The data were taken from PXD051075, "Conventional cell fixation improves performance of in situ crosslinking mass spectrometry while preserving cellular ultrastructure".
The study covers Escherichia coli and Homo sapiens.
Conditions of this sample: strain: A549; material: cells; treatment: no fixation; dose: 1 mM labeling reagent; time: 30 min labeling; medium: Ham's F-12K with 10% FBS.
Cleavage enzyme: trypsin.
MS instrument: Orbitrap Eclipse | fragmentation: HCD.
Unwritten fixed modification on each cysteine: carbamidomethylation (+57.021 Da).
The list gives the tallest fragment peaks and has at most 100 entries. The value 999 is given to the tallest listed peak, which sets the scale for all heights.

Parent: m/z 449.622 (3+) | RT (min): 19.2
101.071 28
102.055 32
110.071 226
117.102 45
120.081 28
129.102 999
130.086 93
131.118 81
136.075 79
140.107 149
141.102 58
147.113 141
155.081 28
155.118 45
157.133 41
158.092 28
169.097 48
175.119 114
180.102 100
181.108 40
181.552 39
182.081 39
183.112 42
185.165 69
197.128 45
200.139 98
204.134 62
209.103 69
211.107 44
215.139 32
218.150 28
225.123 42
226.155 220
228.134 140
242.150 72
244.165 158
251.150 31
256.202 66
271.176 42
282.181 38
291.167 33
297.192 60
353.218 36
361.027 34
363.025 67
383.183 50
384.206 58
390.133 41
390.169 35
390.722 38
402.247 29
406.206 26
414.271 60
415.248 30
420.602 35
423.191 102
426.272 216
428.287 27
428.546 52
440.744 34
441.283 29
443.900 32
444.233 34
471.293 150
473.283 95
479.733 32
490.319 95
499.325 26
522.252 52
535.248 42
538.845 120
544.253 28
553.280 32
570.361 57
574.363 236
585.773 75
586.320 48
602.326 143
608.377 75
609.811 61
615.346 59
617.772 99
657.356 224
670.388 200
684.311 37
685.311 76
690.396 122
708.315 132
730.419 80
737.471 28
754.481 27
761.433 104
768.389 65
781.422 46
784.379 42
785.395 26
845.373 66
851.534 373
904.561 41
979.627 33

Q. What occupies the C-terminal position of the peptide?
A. Lysine (K).

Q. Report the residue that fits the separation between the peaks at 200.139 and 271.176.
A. The step is 71.037; alanine (A) has residue mass 71.037 and matches it.

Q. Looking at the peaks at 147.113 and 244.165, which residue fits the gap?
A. Gap of 97.052 observed, consistent with residue mass 97.053 for proline (P).

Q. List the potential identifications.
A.
- AKAPKPK[+56.0262]AAK[+56.0262]PK (confidence 0.90)

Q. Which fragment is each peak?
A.
129.102  y1-H2O
130.086  y1-NH3
147.113  y1
183.112  b2-NH3
200.139  b2
226.155  y2-H2O
244.165  y2
271.176  b3
297.192  b6^2
353.218  int PK[+56.0262]A
426.272  y7^2
428.287  y3
490.319  y8^2
499.325  y4
538.845  y9^2
570.361  y5
574.363  y10^2
608.377  int PK[+56.0262]AAK[+56.0262]
754.481  y6
851.534  y7
979.627  y8